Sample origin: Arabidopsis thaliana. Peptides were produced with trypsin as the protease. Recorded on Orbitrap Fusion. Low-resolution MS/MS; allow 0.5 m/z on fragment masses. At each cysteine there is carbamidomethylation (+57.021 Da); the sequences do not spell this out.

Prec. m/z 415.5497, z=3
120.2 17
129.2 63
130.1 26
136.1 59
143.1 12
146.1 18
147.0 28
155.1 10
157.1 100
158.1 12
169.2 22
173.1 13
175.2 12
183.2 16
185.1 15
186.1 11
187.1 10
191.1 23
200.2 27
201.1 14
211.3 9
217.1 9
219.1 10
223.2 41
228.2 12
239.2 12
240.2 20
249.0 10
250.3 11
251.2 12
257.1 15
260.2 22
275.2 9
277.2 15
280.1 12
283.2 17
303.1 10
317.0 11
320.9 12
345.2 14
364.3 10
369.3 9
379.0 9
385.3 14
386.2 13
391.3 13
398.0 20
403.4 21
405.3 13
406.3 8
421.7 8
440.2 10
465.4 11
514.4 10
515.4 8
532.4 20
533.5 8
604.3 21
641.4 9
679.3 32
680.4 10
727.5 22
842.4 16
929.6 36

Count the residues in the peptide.
The peptide has 10 residues.

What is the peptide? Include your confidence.
ALMSYFEQKK, very high, 99%

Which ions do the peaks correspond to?
y1 at 147.0; y2 at 275.2; y4 at 532.4; y5 at 679.3; y7 at 929.6; y7^2+ at 465.4; b2 at 185.1; y1-18 at 129.2; y4-18 at 514.4; a2 at 157.1; y3-18 or b4-18 at 385.3; y3 or b4 at 403.4; b7^2+ or y6^2+ at 421.7; y6 or b7 at 842.4; imm. F at 120.2; imm. Y at 136.1; y4 M+1 at 533.5; y5 M+1 at 680.4